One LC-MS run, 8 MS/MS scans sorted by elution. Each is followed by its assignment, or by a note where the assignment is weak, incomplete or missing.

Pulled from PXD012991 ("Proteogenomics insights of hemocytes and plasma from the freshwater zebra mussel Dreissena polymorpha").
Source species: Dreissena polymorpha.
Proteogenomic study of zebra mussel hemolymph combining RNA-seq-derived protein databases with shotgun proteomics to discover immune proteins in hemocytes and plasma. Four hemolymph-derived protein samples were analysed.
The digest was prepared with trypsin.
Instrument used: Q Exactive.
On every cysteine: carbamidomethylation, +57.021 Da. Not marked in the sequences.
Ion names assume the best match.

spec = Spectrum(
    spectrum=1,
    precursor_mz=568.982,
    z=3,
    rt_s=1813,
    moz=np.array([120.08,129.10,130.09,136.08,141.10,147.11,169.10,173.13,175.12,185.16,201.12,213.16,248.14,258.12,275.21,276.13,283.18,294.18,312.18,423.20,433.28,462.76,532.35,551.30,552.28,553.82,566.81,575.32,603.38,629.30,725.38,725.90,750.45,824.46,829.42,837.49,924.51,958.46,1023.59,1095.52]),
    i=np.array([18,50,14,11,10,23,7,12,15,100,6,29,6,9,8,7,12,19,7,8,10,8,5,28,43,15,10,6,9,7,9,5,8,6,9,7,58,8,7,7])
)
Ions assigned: 185.16 (a2), 129.10 (y1-H2O), 213.16 (b2), 147.11 (y1), 130.09 (y1-NH3), 566.81 (y10-NH3++), 275.21 (y2), 575.32 (y10++), 824.46 (y7)
Peptide: LVDDLPGK[Carbamyl]HSPEVKK
Estimated confidence: 0.20
Alternatives: [Carbamyl]-LVDDLPGKHSPEVKK (confidence 0.05); something else (confidence 0.75)

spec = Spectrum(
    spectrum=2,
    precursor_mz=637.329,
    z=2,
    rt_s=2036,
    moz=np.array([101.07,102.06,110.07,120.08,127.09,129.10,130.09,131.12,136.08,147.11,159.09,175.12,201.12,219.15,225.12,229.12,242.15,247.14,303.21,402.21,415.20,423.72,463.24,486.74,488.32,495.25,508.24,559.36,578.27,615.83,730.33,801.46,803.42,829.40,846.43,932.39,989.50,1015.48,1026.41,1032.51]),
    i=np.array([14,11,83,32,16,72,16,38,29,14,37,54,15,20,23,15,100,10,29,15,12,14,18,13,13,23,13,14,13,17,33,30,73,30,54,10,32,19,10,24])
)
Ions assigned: 242.15 (b2), 175.12 (y1), 846.43 (y6), 159.09 (imm(W)), 829.40 (y6-NH3), 303.21 (y2), 1032.51 (y7), 225.12 (b2-NH3), 1015.48 (y7-NH3), 463.24 (y3), 101.07 (imm(Q)), 423.72 (y6++), 508.24 (y7-NH3++), 578.27 (y4), 415.20 (y6-NH3++)
Peptide: LQWPK[Carbamyl]DCKR
Estimated confidence: 0.90
Matched intensity: 41%

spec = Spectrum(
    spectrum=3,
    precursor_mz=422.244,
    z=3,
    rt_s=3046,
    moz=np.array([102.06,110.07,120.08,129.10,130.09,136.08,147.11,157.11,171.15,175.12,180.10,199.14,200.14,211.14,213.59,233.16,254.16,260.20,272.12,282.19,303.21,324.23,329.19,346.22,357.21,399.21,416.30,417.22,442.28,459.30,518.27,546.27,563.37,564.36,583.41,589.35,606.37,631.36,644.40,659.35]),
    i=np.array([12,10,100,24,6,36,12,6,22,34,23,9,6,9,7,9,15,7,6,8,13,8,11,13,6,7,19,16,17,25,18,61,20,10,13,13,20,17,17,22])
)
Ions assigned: 120.08 (imm(F)), 546.27 (b4), 136.08 (imm(Y)), 175.12 (y1), 459.30 (y3), 659.35 (b5), 606.37 (y4), 518.27 (a4), 442.28 (y3-NH3), 631.36 (a5), 417.22 (b3), 254.16 (b2), 346.22 (y2), 589.35 (y4-NH3), 102.06 (imm(E)), 329.19 (y2-NH3), 399.21 (b3-H2O), 157.11 (y1-H2O)
Peptide: RPYELFLK[Carbamyl]R
Estimated confidence: 0.90
Matched intensity: 63%; Species: Dreissena polymorpha

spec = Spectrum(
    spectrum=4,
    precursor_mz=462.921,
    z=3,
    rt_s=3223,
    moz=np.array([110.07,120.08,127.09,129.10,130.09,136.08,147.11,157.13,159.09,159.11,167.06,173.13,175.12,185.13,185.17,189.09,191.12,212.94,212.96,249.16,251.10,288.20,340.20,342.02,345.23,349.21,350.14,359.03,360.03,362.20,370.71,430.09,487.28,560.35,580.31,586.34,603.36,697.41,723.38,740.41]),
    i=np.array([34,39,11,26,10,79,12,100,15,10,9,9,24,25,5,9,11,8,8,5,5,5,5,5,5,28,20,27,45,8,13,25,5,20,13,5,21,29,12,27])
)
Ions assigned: 136.08 (imm(Y)), 110.07 (imm(H)), 697.41 (y6), 349.21 (y6++), 175.12 (y1), 350.14 (int(ADY)), 560.35 (y5), 580.31 (y10++), 487.28 (y8++), 340.20 (y6-H2O++), 345.23 (y3), 288.20 (y2)
Peptide: [Carbamyl]-ALADYIHSKGLR
Estimated confidence: 0.55
Alternatives: ALADYIHSK[Carbamyl]GLR (confidence 0.25); something else (confidence 0.20)

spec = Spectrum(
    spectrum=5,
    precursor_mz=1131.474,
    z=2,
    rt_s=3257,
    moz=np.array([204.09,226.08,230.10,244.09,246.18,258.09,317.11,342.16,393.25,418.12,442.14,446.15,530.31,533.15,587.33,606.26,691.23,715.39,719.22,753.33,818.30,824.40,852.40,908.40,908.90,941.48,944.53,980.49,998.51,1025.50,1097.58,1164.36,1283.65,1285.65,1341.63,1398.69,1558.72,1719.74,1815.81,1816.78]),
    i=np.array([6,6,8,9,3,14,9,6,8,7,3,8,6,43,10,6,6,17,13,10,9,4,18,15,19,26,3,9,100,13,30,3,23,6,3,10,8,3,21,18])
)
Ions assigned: 998.51 (y10), 533.15 (int(PCCD)), 1097.58 (y11), 941.48 (y9), 1283.65 (y12), 1815.81 (y16), 908.90 (y16++ isotope), 715.39 (y7), 908.40 (y16++), 258.09 (int(PC)), 719.22 (int(PCCDW)), 587.33 (y5), 1398.69 (y13), 980.49 (y10-H2O), 818.30 (int(PCCDWV)), 317.11 (b3), 244.09 (int(NE)), 446.15 (b4), 393.25 (y3), 230.10 (int(PC-CO)), 1558.72 (y14), 418.12 (int(PCC)), 342.16 (int(GHF)), 530.31 (y4), 226.08 (int(NE-H2O)), 246.18 (y2), 1164.36 (b9)
Peptide: SDNEPCCDWVGPEGAGHFVK selected as M+1
Estimated confidence: 0.99
Matched intensity: 81%; Species: Dreissena polymorpha

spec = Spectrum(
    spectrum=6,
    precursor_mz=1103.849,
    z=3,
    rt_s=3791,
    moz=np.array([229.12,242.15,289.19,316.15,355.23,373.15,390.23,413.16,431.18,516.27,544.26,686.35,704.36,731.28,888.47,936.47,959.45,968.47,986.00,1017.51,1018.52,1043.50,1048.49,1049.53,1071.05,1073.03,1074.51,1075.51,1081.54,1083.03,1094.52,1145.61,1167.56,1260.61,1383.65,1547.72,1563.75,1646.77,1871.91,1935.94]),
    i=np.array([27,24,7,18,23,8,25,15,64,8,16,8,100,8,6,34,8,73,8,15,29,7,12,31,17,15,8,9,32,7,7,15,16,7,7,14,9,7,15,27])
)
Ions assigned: 968.47 (y18++), 431.18 (b4), 1018.52 (y10 isotope), 1935.94 (y18), 390.23 (y4), 316.15 (b3), 544.26 (b5), 1167.56 (y22++), 1145.61 (y11), 1017.51 (y10), 413.16 (b4-H2O), 1075.51 (y20++), 373.15 (int(PQM[Oxidation])), 959.45 (y18-H2O++), 1074.51 (y30+++), 289.19 (y3), 888.47 (y9)
Peptide: SDLDLSDNDALDVPQM[Oxidation]TTTDKENAEALTAAK selected as M+1
Estimated confidence: 0.65
Alternatives: SDLDLSDN[Deamidated]DALDVPQM[Oxidation]TTTDKENAEALTAAK (confidence 0.20)
Species: Dreissena polymorpha

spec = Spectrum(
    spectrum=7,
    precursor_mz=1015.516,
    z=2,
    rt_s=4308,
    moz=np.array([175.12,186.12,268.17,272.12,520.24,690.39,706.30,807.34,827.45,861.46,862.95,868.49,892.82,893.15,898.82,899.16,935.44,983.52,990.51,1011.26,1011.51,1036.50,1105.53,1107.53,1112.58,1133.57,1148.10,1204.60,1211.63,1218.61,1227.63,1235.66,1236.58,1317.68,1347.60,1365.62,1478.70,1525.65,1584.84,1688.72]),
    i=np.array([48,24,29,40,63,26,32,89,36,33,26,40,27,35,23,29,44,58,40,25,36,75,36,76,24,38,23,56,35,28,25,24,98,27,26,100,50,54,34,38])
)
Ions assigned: 1204.60 (y11), 1133.57 (y10), 1584.84 (y15), 861.46 (y7), 1317.68 (y12)
Peptide: ESDLPGLIAGQSNFQEPVK selected as M+1
Estimated confidence: 0.80
Alternatives: something else (confidence 0.20)

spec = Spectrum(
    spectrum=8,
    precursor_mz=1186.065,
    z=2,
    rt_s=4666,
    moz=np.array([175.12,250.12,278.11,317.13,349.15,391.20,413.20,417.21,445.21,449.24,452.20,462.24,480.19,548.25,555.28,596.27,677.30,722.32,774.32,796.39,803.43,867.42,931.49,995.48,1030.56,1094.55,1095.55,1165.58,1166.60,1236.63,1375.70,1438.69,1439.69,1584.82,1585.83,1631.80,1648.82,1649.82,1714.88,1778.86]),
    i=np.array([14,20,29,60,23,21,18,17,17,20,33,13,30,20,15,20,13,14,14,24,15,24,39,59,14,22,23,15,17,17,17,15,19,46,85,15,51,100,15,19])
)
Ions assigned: 596.27 (y4-H2O), 175.12 (y1), 774.32 (b7)
Peptide: GCTRPSDWTGSVPIIEEFYR selected as M+1
Estimated confidence: 0.60
Alternatives: something else (confidence 0.40)